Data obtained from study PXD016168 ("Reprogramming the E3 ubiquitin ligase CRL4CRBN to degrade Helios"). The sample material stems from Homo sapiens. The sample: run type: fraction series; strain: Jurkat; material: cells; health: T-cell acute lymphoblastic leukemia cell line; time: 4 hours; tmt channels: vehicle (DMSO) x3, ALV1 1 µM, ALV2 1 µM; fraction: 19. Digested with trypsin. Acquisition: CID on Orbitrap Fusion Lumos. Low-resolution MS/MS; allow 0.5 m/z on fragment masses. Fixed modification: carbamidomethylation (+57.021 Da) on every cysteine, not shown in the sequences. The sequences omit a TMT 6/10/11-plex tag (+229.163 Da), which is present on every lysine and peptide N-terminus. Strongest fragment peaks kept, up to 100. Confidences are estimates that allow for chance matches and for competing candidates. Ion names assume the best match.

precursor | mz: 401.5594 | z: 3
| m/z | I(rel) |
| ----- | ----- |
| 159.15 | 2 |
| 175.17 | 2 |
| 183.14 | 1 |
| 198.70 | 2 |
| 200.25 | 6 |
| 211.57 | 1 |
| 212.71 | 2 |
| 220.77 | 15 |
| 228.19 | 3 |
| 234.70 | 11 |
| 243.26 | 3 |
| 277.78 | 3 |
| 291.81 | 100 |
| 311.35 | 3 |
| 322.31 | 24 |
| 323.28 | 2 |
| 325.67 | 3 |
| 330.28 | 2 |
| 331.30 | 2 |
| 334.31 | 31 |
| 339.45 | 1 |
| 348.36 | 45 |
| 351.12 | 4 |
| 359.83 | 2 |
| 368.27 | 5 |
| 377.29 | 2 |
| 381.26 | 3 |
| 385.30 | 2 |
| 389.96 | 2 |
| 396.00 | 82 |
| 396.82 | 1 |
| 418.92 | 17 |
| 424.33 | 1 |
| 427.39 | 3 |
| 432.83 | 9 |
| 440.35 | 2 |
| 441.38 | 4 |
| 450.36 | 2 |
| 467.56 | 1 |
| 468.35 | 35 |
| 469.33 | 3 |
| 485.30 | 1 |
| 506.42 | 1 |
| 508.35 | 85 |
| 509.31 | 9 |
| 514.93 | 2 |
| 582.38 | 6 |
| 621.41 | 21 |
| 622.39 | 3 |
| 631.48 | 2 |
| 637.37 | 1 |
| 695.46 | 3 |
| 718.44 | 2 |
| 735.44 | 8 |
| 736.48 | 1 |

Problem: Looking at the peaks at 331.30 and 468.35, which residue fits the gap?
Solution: The observed gap, 137.05, agrees with the residue mass of histidine (H), 137.06.

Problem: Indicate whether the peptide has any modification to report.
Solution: No, nothing to report.

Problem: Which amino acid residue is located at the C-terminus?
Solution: Residue: arginine (R).

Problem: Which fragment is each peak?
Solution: 175.17 (y1); 234.70 (b2++); 291.81 (b3++ or y6+++); 311.35 (y4++); 322.31 (y2); 331.30 (b1); 348.36 (b4++); 368.27 (y5++); 396.00 (parent-H2O+++); 441.38 (b5++); 450.36 (b2-H2O); 468.35 (b2); 469.33 (b2 M+1); 508.35 (y3); 509.31 (y3 M+1); 582.38 (b3); 621.41 (y4); 622.39 (y4 M+1); 695.46 (b4); 718.44 (y5-NH3); 735.44 (y5); 736.48 (y5 M+1)

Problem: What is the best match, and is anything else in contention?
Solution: {"THNLWFR": 0.99}

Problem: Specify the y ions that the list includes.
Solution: y1, y2, y3, y4 and y5.

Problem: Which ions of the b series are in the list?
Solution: b1, b2, b3, b4 and b5.